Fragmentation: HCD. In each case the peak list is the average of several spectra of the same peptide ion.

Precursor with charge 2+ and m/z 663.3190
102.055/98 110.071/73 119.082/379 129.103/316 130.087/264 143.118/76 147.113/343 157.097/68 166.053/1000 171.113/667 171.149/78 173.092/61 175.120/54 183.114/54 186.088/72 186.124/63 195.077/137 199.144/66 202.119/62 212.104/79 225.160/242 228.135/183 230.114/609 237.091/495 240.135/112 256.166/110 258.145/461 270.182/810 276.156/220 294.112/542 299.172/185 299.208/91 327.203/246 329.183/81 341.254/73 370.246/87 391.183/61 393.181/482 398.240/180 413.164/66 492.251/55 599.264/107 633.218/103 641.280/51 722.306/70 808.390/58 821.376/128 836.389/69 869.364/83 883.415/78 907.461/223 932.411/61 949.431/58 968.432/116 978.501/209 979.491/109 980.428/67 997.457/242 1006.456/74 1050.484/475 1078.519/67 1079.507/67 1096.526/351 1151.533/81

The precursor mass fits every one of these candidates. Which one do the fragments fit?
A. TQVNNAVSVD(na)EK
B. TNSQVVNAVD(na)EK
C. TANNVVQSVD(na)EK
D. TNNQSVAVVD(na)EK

Answer A: TQVNNAVSVD(na)EK. b and y ions matched in the spectrum: 10 for A, 4 for B, 6 for C and 4 for D.

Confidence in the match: firm, 99%
Identified fragments: 102.055 = imm E, 129.103 = y1-H2O, 130.087 = y1-NH3, 147.113 = y1, 202.119 = a2, 212.104 = b2-H2O, 230.114 = b2, 258.145 = y2-H2O, 276.156 = y2, 329.183 = b3, 413.164 = y3, 599.264 = y5, 883.415 = y8, 980.428 = y9-NH3, 997.457 = y9, 1050.484 = b10, 1078.519 = y10-H2O, 1079.507 = y10-NH3, 1096.526 = y10